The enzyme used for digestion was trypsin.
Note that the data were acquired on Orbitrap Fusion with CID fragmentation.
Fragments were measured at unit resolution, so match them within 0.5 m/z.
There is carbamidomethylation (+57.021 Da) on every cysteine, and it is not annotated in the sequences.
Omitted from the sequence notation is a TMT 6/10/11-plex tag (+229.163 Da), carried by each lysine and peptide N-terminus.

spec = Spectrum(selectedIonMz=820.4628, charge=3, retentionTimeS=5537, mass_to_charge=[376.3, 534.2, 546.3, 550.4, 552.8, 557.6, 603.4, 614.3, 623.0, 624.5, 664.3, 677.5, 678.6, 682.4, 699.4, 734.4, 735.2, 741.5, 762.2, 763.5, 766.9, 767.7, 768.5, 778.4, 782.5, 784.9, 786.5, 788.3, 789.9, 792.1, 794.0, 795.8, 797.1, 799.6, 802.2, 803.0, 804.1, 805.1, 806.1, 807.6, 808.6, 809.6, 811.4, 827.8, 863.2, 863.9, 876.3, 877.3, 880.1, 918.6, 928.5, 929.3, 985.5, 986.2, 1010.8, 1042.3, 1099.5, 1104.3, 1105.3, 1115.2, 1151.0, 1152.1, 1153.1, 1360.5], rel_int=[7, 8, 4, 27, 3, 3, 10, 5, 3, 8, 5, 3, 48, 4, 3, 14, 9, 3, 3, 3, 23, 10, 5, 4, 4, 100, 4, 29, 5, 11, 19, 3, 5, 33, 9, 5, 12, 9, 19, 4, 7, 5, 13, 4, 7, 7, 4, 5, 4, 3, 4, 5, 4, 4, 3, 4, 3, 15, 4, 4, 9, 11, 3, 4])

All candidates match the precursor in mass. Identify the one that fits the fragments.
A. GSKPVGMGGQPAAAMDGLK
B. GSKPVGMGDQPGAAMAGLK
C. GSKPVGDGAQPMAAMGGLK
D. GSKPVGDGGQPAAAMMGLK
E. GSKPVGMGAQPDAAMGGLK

Chosen: C (GSKPVGDGAQPMAAMGGLK). The matched b and y ions number 9 for A, 6 for B, 20 for C, 10 for D and 15 for E.

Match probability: 0.99
Marked peaks:
y1: 376.3
y3: 546.3
b7(2+): 550.4
y9(2+): 552.8
y4: 603.4
b9(2+): 614.3
b10(2+): 678.6
y5: 734.4
y14(2+): 766.9
y6-NH3: 788.3
b12(2+): 792.1
b4-NH3: 811.4
b13(2+): 827.8
y7: 876.3
b7: 1099.5
y9: 1104.3
y9 iso1: 1105.3
y12: 1360.5